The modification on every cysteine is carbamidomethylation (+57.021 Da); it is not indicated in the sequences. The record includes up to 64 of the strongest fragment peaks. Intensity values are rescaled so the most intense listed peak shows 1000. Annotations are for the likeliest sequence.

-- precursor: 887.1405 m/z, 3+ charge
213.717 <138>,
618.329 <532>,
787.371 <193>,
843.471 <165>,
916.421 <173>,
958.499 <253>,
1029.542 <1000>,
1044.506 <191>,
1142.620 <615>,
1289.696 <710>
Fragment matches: 1029.542 [y10]; 1289.696 [y12]; 1142.620 [y11]; 958.499 [y9]; 787.371 [b6]; 1044.506 [b8]; 916.421 [b7]; 843.471 [y8]
Proposed sequence: IREICDEKNVLFIADEIQAGLGR (0.90)
Monoisotopic mass: 2658.3799 Da
Mass error: +7.4 ppm
Share of listed intensity explained: 83%
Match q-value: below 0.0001
Protein match: ornithine aminotransferase (rocD, A0AAJ5VAC7)
Location: 213-235

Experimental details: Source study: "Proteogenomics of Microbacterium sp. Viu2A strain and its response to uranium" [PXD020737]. Organism: Microbacterium sp. Sample conditions: strain: Viu2A. Digestion was done with trypsin. Mass spectrometer used: Q Exactive HF.